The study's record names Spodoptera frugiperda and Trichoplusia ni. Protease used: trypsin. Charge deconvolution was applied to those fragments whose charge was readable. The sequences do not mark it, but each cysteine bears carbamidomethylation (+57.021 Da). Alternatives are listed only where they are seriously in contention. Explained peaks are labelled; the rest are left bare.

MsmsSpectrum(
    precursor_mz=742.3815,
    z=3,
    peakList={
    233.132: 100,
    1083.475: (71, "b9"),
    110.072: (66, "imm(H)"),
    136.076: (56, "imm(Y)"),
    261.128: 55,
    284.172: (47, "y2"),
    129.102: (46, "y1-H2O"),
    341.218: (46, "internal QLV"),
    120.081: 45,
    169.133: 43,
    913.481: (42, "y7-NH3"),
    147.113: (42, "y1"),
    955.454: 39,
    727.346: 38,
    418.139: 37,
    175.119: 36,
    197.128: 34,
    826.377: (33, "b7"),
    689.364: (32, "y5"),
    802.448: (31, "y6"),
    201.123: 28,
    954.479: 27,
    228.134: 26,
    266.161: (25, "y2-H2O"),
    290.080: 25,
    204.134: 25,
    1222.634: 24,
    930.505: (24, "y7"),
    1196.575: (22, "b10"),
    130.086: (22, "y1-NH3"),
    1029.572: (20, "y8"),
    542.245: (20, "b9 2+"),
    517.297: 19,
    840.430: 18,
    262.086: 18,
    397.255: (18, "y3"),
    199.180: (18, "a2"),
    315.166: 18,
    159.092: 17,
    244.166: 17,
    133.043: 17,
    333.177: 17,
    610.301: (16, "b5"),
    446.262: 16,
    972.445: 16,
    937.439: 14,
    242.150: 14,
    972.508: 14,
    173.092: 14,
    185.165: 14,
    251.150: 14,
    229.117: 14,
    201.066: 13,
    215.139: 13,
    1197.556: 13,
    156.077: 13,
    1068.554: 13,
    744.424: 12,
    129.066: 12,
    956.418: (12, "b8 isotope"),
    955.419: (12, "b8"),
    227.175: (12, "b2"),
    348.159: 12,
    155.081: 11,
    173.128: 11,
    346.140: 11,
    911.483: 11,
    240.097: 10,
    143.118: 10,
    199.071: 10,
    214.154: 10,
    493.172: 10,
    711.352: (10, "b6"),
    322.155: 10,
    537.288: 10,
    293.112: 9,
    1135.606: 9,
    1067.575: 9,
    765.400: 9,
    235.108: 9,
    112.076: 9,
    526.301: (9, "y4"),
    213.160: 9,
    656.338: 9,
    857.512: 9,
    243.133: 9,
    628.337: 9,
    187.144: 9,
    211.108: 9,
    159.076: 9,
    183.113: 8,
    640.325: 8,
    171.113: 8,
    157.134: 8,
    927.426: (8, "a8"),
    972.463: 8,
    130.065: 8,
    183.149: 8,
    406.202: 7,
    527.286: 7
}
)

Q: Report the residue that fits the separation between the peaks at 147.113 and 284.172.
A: A gap of 137.059 fits histidine (H), residue mass 137.059.

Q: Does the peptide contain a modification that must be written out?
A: No, there is none to report.

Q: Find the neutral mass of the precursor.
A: From (m/z − 1.00728) × 3 we get 2224.123 Da.

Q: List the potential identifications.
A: LLDHMTDEQLVQLYELHK
Reliability: almost certain, 99%

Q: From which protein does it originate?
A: Succinate dehydrogenase assembly factor 3 (LOC118282417, A0A2H1VYT1, Spodoptera frugiperda), residues 88 to 105.

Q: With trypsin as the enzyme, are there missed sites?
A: Zero missed sites.

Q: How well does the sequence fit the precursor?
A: The error is +1.3 ppm relative to the theoretical m/z of 742.3805.